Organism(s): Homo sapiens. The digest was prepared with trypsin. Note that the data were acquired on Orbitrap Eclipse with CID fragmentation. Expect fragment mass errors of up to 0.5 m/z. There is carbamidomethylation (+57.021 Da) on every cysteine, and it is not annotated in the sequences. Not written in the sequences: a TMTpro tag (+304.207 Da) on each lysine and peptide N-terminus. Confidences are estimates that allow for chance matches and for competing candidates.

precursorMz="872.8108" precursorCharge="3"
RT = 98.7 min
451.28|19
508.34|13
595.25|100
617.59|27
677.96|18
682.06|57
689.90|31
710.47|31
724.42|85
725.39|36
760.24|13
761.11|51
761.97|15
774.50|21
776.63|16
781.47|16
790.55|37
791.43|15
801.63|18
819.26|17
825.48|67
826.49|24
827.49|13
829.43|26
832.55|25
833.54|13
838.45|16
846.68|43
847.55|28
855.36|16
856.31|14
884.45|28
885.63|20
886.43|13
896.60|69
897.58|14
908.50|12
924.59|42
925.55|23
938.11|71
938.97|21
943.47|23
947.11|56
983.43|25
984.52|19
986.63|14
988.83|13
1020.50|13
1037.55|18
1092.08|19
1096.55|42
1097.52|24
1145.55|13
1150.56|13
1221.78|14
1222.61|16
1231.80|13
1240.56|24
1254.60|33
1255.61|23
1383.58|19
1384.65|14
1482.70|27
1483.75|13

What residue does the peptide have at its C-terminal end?
That is arginine (R).

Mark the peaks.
[(617.59, "b8++"), (682.06, "b9++"), (710.47, "b10++"), (724.42, "y6"), (725.39, "y6 isotope"), (761.11, "y13++"), (781.47, "b11-H2O++"), (790.55, "b11++"), (825.48, "y7"), (826.49, "y7 isotope"), (846.68, "b12++"), (884.45, "b5"), (896.60, "b13++"), (924.59, "y8 or y16++"), (938.11, "b14-H2O++"), (947.11, "b14++"), (983.43, "b6"), (984.52, "b6 isotope"), (986.63, "b15-H2O++"), (1020.50, "y9-NH3"), (1037.55, "y9"), (1096.55, "b7"), (1097.52, "b7 isotope"), (1221.78, "b19++"), (1254.60, "y11"), (1255.61, "y11 isotope"), (1383.58, "y12"), (1384.65, "y12 isotope")]

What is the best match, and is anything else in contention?
AFVFDVIHEGCLVTPPELLR
Conf.: 99%
Competing matches: nothing close